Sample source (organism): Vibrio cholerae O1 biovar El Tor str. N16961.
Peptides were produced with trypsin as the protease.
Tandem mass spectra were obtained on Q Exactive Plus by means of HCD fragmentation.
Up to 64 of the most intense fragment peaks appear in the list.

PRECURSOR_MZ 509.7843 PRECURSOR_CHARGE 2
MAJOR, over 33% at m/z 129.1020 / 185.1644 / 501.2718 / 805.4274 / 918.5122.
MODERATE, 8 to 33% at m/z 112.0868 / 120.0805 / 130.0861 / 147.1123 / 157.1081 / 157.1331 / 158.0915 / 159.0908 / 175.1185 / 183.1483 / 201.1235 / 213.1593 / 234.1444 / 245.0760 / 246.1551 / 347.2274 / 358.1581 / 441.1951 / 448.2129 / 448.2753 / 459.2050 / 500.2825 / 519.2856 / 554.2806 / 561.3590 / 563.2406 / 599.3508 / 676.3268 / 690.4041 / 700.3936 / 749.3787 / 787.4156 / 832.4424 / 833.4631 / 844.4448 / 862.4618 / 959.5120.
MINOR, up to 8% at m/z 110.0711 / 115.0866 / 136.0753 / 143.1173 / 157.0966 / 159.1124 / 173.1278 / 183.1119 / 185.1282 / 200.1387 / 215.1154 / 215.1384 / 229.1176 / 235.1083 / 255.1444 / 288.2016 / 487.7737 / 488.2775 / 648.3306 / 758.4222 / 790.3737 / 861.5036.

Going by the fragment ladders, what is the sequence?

Precursor: m/z 509.7843; charge: 2+; neutral mass: 1017.554 Da.

The y series is read from the C-terminus and starts from water plus a proton (19.018):
y1 175.1185: +156.1007 = R
y(n) 519.2856: +344.1671 = an open gap
y(n) 648.3306: +129.0450 = E
y(n) 749.3787: +101.0481 = T
y(n) 862.4618: +113.0831 = L/I
Remainder from the last y ion to MH+: 156.10 = R

The b series goes from the N-terminus, and its starting value is a proton (1.007):
b(n) 500.2825: +499.2752 = an open gap
b(n) 599.3508: +99.0683 = V
b(n) 700.3936: +101.0428 = T
b(n) 844.4448: +144.0512 = perhaps G + S (order unknown)
From the last b ion to the whole peptide (MH+ - H2O): 156.11 = R

Partial sequence: RLTEVT[gap 144.0512]R. Mass does not tell L from I, so L stands for either.

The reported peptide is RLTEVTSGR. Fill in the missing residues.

The gap of 144.0512 is SG, calculated 144.053.
The peptide's calculated mass is 1017.557 Da.

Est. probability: 99%
Labelled peaks: 175.1185: y1, 519.2856: y5, 648.3306: y6, 749.3787: y7, 862.4618: y8, 500.2825: b4, 599.3508: b5, 700.3936: b6, 844.4448: b8, 157.1081: y1-H2O, 158.0915: y1-NH3, 215.1154: y2-NH3, 501.2718: parent-NH3²⁺, 112.0868: imm. R-NH3